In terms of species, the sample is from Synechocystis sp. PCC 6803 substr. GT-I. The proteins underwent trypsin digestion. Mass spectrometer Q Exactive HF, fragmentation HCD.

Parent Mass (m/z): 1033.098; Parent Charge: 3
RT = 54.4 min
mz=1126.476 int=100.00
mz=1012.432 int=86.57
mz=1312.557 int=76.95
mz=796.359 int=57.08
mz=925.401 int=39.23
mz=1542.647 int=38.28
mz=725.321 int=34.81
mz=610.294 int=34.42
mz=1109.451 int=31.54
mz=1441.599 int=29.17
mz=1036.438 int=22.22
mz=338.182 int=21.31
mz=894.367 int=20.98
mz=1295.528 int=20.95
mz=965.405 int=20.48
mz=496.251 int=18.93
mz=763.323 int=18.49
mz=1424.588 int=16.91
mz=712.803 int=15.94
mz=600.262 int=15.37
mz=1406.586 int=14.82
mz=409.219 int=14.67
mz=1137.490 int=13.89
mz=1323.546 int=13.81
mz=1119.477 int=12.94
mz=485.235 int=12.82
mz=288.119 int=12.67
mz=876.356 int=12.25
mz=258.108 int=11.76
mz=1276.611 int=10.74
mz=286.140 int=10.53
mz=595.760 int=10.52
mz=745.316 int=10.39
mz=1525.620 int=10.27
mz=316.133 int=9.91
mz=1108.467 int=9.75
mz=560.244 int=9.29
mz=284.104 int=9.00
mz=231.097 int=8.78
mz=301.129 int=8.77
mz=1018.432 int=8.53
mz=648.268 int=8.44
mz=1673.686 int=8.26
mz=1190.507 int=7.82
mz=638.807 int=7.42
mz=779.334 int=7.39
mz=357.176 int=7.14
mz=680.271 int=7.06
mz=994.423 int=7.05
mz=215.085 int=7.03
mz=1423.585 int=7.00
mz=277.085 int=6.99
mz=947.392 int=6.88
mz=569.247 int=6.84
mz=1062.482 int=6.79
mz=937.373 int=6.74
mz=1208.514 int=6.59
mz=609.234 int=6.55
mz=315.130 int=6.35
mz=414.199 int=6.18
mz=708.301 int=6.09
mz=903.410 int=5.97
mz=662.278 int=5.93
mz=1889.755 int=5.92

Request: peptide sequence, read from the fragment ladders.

Precursor neutral mass is 3096.272 Da (m/z 1033.098, charge state 3+).

y series, read from the C-terminus, beginning at water plus a proton (19.018):
y2 338.182: +319.164 = a mass that would fit R + Y
y3 409.219: +71.037 = A
y4 496.251: +87.032 = S
y5 610.294: +114.043 = N
y6 725.321: +115.027 = D
y7 796.359: +71.038 = A
y8 925.401: +129.042 = E
y9 1012.432: +87.031 = S
y10 1126.476: +114.044 = N
y11 1312.557: +186.081 = W
y12 1441.599: +129.042 = E
y13 1542.647: +101.048 = T
y14 1673.686: +131.039 = M
y16 1889.755: +216.069 = a mass that would fit D + T, or E + S
Remainder from the last y ion to MH+: 1207.52 = a gap, not read here

From the N-terminus, the b series, with one proton (1.007) as its origin:
b? 286.140: +285.133 = a mass that would fit E + R, or V + W
b? 357.176: +71.036 = A
b? 414.199: +57.023 = G
b? 485.235: +71.036 = A
b? 600.262: +115.027 = D
b? 763.323: +163.061 = Y
b? 894.367: +131.044 = M
b? 965.405: +71.038 = A
b? 1036.438: +71.033 = A
b? 1137.490: +101.052 = T
b? 1208.514: +71.024 = A
b? 1323.546: +115.032 = D
b? 1424.588: +101.042 = T

Putting the steps together: [gap 285.133]AGADYMAATADTMTEWNSEADNSA[gap 319.164]. This is not a full sequence.

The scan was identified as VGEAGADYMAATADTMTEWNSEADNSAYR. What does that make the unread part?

The gap of 285.133 is VGE, calculated 285.132.
The gap of 319.164 is YR, calculated 319.164.
Peptide mass: 3096.271 Da (calculated).

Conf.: near certain, 99%
Assignments: 231.10 = int. TE; 258.11 = int. GEA; 286.14 = b3; 288.12 = int. TAD; 301.13 = int. WN; 315.13 = int. GEAG; 338.18 = y2; 357.18 = b4; 409.22 = y3; 414.20 = b5; 485.24 = b6; 496.25 = y4; 600.26 = b7; 610.29 = y5; 648.27 = y11-NH3^2+; 708.30 = y6-NH3; 725.32 = y6; 745.32 = b8-H2O; 763.32 = b8; 779.33 = y7-NH3; 796.36 = y7; 876.36 = b9-H2O; 894.37 = b9; 925.40 = y8; 947.39 = b10-H2O; 965.41 = b10; 994.42 = y9-H2O; 1012.43 = y9; 1018.43 = b11-H2O; 1036.44 = b11; 1108.47 = y10-H2O; 1109.45 = y10-NH3; 1119.48 = b12-H2O; 1126.48 = y10; 1137.49 = b12; 1190.51 = b13-H2O; 1208.51 = b13; 1295.53 = y11-NH3; 1312.56 = y11; 1323.55 = b14; 1406.59 = y26^2+; 1423.59 = y12-H2O; 1424.59 = b15; 1441.60 = y12; 1525.62 = y13-NH3; 1542.65 = y13; 1673.69 = y14; 1889.76 = y16